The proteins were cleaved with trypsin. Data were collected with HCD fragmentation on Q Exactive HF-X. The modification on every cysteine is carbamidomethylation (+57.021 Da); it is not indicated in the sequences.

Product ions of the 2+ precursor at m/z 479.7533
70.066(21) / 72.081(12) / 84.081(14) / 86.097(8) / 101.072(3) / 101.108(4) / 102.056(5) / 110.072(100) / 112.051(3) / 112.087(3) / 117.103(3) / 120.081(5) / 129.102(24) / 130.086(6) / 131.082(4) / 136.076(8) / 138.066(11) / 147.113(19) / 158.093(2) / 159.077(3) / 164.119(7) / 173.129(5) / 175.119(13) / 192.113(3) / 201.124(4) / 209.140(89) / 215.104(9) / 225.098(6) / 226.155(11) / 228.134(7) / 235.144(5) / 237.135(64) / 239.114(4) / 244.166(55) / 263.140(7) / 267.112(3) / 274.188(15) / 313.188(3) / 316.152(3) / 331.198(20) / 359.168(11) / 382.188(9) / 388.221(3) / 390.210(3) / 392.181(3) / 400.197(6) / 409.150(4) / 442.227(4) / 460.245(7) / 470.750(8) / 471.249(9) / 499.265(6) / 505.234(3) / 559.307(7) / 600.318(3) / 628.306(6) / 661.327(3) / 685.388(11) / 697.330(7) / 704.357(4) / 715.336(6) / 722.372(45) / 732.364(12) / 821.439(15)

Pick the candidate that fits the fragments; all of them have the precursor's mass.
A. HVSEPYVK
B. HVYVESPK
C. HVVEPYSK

Option B: HVYVESPK. Matched b and y fragment ions: 4 for A, 12 for B and 4 for C.

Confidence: 99%
Annotated peaks: y1 = 147.113, y2 = 244.166, y3 = 331.198, y4 = 460.245, y5 = 559.307, y6 = 722.372, y7 = 821.439, b2 = 237.135, b3 = 400.197, b4 = 499.265, b5 = 628.306, b6 = 715.336, y1-H2O = 129.102, y1-NH3 = 130.086, y2-H2O = 226.155, y3-H2O = 313.188, y4-H2O = 442.227, y6-H2O = 704.357, b3-H2O = 382.188, b6-H2O = 697.330, a2 = 209.140, a5 = 600.318, precursor-H2O^2 = 470.750, int. VY-CO = 235.144, int. VY = 263.140, int. VES = 316.152, int. YVE = 392.181, immonium P = 70.066, immonium V = 72.081, immonium K-NH3 = 84.081, immonium K = 101.108, immonium E = 102.056, immonium H = 110.072, immonium Y = 136.076, precursor-H2O^2+i = 471.249